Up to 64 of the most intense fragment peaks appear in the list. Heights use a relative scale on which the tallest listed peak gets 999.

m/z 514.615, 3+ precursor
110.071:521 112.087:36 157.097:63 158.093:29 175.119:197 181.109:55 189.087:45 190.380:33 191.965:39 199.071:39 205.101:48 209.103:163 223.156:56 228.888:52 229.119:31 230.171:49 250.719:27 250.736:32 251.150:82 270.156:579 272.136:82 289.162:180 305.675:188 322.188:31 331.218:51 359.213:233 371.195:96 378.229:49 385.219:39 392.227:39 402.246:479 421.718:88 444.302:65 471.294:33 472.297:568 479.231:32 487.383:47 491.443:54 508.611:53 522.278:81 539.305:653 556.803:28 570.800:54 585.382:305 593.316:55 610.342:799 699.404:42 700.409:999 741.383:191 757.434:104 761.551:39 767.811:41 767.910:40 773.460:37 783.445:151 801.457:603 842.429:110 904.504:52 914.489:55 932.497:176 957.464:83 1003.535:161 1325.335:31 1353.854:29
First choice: (+229.16)-ELLDTMAHLNR
Probability: 0.99
Mods: a TMT 6/10/11-plex tag on the N-terminus
Calculated monoisotopic mass: 1540.8235 Da
Explained intensity: 90%
Cleavages seen: 10 of 10
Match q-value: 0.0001
Observed mass: 1540.823 Da
Residues the ladder does not order: none
Peak annotations:
110.071 521 H immonium
112.087 36 R-NH3 immonium
157.097 63 none
158.093 29 y1-NH3
175.119 197 y1
181.109 55 internal AH-CO
189.087 45 none
190.380 33 none
191.965 39 none
199.071 39 none
205.101 48 none
209.103 163 internal AH
223.156 56 internal HL-CO
228.888 52 none
229.119 31 internal LD
230.171 49 tag ion
250.719 27 none
250.736 32 none
251.150 82 internal HL
270.156 579 y4++
272.136 82 y2-NH3
289.162 180 y2
305.675 188 y5++
322.188 31 internal AHL
331.218 51 a1
359.213 233 b1
371.195 96 y6++
378.229 49 none
385.219 39 y3-NH3
392.227 39 none
402.246 479 y3
421.718 88 y7++
444.302 65 a2
471.294 33 none
472.297 568 b2
479.231 32 y8++
487.383 47 none
491.443 54 none
508.611 53 parent-H2O+++
522.278 81 y4-NH3
539.305 653 y4
556.803 28 none
570.800 54 b8++
585.382 305 b3
593.316 55 y5-NH3
610.342 799 y5
699.404 42 none
700.409 999 b4
741.383 191 y6
757.434 104 none
761.551 39 none
767.811 41 none
767.910 40 none
773.460 37 a5
783.445 151 b5-H2O
801.457 603 b5
842.429 110 y7
904.504 52 a6
914.489 55 b6-H2O
932.497 176 b6
957.464 83 y8
1003.535 161 b7
1325.335 31 none
1353.854 29 none

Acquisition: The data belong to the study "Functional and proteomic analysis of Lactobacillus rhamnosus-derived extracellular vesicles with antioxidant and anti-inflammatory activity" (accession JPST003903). The sample was obtained from Lacticaseibacillus rhamnosus. Enzymatic digestion was performed using trypsin. These are HCD spectra.